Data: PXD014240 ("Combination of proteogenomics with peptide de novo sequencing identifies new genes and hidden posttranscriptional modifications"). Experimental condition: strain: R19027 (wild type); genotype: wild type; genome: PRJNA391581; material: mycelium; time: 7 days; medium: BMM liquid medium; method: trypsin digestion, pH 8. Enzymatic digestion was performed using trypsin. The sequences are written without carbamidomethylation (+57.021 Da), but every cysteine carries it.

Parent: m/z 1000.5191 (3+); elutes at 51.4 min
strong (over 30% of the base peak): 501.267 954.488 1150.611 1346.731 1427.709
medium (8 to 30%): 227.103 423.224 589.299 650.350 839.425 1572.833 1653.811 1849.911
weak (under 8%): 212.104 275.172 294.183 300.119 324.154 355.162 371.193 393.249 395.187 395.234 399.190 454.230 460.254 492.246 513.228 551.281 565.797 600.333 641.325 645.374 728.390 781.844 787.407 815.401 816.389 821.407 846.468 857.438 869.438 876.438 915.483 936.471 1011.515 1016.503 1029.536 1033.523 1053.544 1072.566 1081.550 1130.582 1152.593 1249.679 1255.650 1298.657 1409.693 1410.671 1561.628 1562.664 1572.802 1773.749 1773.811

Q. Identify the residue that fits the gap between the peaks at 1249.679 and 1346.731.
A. Delta = 97.052; match: proline (P) (residue mass 97.053).

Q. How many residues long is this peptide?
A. It has 28 residues.

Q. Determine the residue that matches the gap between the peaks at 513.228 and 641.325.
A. The interval measures 128.097 and matches lysine (K), residue mass 128.095.

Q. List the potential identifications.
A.
1. SPDVNKPTPPPPAEPEPVPVPEQVPEQK | almost certain, 99%

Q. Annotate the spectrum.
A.
  227.103 int EP
  275.172 y_2
  294.183 int PVP
  300.119 b_3
  324.154 int PEP
  355.162 int PEQ
  371.193 a_4
  393.249 int PVPV
  399.190 b_4
  423.224 int PEPV
  454.230 int VPEQ
  460.254 int PPPPA
  492.246 int PPPAE
  501.267 y_4
  513.228 b_5
  551.281 int PVPEQ
  565.797 b_11(2+)
  589.299 int PPPPAE
  600.333 y_5
  641.325 b_6
  650.350 int PVPEQV
  728.390 y_6
  821.407 b_8-H2O
  839.425 b_8
  857.438 y_7
  936.471 b_9
  954.488 y_8
  1016.503 b_10-NH3
  1033.523 b_10
  1053.544 y_9
  1130.582 b_11
  1150.611 y_10
  1249.679 y_11
  1298.657 b_13
  1346.731 y_12
  1409.693 b_14-H2O
  1410.671 b_14-NH3
  1427.709 b_14
  1572.833 y_14
  1653.811 b_16
  1849.911 b_18

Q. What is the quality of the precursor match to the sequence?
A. Against the calculated m/z of 1000.5169, the error is +2.2 ppm.